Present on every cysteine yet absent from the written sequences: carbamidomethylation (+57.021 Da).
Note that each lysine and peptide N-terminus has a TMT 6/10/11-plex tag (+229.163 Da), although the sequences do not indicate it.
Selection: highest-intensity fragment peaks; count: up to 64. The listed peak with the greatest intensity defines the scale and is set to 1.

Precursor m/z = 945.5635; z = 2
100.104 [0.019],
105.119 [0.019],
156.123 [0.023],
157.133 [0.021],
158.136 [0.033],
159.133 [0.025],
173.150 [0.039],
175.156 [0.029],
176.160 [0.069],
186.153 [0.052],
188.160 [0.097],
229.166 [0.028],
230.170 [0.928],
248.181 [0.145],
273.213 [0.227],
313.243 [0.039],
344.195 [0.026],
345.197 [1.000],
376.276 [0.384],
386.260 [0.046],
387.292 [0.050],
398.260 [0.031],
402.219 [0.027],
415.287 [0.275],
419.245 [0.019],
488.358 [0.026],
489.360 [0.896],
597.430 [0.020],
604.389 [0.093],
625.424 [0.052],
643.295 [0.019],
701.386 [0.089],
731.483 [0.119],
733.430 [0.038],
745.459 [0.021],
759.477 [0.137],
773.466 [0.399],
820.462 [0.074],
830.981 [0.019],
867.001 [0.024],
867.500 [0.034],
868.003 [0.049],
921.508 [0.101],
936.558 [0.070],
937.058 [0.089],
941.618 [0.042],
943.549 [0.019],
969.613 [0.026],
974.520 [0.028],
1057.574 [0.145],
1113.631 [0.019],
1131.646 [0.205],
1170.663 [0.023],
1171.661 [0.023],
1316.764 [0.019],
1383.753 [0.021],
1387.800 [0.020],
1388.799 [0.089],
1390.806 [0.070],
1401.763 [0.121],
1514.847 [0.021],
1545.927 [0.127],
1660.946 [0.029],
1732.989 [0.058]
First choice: N(+0.98)GKPITSEDIK (0.99)
Modified residues: deamidation on N1
Chemical formula: C75[13C]12H147N16[15N]3O26
Explained intensity: 76%
Taxon: Mus musculus
Peak labels:
230.170	intact tag
345.197	b1
376.276	y1
387.292	GK-CO internal
402.219	b2
415.287	GK internal
489.360	y2
604.389	y3
625.424	GKPI internal
643.295	PITSED internal
701.386	b9^2+
731.483	a3
733.430	y4
759.477	b3
773.466	y10^2+
820.462	y5
921.508	y6
936.558	parent-H2O^2+
937.058	parent-H2O^2+ M+1
941.618	a5
969.613	b5
1113.631	y8-H2O
1131.646	y8
1383.753	b9-H2O
1401.763	b9
1514.847	b10
1545.927	y10

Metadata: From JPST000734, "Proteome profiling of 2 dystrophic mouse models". Biological source: Mus musculus. Conditions of this sample: strain: C57BL/6 background; material: tibialis anterior muscle; health: mixed: healthy and Duchenne muscular dystrophy models; time: 16 weeks of age; multiplexed genotypes: wild type, mdx, mdx52 (3 mice each); fraction: IEF fraction 46. Protease: trypsin. Recorded with HCD fragmentation (instrument: Q Exactive).